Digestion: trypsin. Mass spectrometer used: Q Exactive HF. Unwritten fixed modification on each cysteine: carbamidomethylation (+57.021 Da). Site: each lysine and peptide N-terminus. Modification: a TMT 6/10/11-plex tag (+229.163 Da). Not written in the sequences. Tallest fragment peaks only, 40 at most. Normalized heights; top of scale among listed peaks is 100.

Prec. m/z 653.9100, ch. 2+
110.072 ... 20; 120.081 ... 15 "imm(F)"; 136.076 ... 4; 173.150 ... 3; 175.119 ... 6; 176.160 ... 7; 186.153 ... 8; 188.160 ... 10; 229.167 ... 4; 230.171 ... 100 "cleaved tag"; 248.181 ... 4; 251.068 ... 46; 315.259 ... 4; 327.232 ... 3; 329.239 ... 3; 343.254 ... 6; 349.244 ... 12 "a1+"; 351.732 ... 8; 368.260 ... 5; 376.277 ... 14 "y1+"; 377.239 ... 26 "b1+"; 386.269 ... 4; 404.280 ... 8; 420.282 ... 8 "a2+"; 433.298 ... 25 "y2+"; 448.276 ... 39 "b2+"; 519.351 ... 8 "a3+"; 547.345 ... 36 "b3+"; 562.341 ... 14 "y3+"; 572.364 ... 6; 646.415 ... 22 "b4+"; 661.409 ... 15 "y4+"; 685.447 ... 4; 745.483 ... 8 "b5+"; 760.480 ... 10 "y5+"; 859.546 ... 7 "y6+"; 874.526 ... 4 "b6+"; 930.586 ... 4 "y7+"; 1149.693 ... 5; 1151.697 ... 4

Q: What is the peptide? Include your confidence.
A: FAVVVEGK (0.99)